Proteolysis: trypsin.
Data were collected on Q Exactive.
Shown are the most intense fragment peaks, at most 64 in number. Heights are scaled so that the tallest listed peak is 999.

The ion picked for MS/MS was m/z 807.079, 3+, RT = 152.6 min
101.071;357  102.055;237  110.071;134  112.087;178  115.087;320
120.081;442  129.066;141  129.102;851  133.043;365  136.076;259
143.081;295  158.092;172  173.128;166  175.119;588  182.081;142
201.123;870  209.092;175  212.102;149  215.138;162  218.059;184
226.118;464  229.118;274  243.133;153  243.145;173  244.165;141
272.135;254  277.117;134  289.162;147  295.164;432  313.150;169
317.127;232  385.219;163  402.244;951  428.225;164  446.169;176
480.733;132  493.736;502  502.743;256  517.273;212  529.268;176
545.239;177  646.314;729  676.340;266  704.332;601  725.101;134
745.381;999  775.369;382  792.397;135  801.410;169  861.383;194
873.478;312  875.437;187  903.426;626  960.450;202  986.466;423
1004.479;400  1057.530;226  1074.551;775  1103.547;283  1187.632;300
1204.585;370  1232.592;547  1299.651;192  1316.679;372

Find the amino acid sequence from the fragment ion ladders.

The precursor at m/z 807.079, charge 3+, has a neutral mass of 2418.215 Da.

y ions: C-terminus first, starting mass water plus a proton (19.018):
y1 175.119: +156.101 = R
y2 289.162: +114.043 = N
y3 402.244: +113.082 = L/I
y4 517.273: +115.029 = D
y5 646.314: +129.041 = E
y6 745.381: +99.067 = V
y7 873.478: +128.097 = K
y9 1074.551: +201.073 = possibly N + S (order not shown)
y10 1187.632: +113.081 = L/I
y11 1316.679: +129.047 = E
Step from the final y ion to the whole peptide (MH+): 1102.54 = residues left unassigned

b series | from N-terminus | start H+ (1.007):
b2 143.081: +142.074 = maybe A + A
b4 428.225: +285.144 = possibly E + R, or V + W (order not shown)
b6 704.332: +276.107 = possibly E + F (order not shown)
b7 775.369: +71.037 = A
b8 903.426: +128.057 = Q
b9 1004.479: +101.053 = T
b10 1103.547: +99.068 = V
b11 1232.592: +129.045 = E

So far the sequence reads {142.074}{285.144}{276.107}AQTVEL{201.073}KVEDLNR, with masses in place of the unread parts. L = Leu or Ile.

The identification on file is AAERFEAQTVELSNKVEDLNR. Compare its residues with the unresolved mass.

- AA: calculated 142.074, observed 142.074
- ER: calculated 285.144, observed 285.144
- FE: calculated 276.111, observed 276.107
- SN: calculated 201.075, observed 201.073
The peptide's calculated mass is 2418.214 Da.

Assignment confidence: 99%
Fragment matches:
101.071: immonium Q
102.055: immonium E
112.087: immonium R-17
115.087: a2
120.081: immonium F
143.081: b2
158.092: y1-17
173.128: int. TV-28
175.119: y1
201.123: int. TV
215.138: int. EL-28
229.118: int. VE
243.133: int. EL
243.145: int. NK
272.135: y2-17
277.117: int. FE
289.162: y2
385.219: y3-17
402.244: y3
428.225: b4
493.736: b9-18(2+)
502.743: b9(2+)
517.273: y4
529.268: y9-17(2+)
646.314: y5
676.340: a6
704.332: b6
745.381: y6
775.369: b7
801.410: parent-17(3+)
873.478: y7
875.437: a8
903.426: b8
986.466: b9-18
1004.479: b9
1057.530: y9-17
1074.551: y9
1103.547: b10
1187.632: y10
1232.592: b11
1299.651: y11-17
1316.679: y11